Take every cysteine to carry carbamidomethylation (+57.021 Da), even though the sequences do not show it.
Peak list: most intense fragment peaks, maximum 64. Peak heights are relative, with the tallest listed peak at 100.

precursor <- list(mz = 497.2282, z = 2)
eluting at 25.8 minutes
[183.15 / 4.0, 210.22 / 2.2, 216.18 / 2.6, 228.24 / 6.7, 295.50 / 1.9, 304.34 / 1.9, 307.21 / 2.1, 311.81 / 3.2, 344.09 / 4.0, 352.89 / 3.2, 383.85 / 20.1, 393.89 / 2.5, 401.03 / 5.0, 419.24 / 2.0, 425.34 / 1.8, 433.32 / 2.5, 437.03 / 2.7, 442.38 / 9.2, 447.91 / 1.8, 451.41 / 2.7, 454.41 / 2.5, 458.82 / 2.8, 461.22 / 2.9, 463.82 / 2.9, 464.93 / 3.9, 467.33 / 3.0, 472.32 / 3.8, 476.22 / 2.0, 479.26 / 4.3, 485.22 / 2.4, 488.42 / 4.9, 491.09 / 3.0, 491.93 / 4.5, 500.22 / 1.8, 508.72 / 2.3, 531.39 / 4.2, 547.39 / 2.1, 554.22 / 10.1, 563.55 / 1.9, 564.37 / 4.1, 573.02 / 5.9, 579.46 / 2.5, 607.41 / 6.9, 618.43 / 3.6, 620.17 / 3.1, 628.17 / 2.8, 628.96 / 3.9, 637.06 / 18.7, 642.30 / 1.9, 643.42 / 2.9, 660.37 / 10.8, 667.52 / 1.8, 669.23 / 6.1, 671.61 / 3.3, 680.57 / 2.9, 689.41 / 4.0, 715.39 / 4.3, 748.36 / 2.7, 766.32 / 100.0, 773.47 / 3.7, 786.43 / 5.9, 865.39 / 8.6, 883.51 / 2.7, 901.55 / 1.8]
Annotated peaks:
| m/z | ion |
|---|---|
| 210.22 | b2-18 |
| 228.24 | b2 |
| 383.85 | y6^2+ |
| 467.33 | y3 |
| 554.22 | y4 |
| 748.36 | y6-18 |
| 766.32 | y6 |
| 865.39 | y7 |
Assignment: KVPDSCCK, 0.99
Mods: only the fixed ones; Calculated mass: 992.4419 Da; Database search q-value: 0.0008; Source protein: Tetraspanin (CD151, A0A6J0STU9); Position in protein: 179-186; Organism: Pogona vitticeps; Order taken from the database: P3-D4, C6-K8

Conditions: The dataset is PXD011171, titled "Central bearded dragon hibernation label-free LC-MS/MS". Source species: Pogona vitticeps. Cleavage enzyme: trypsin. Data acquired on Orbitrap Fusion Lumos. Expect fragment mass errors of up to 0.5 m/z.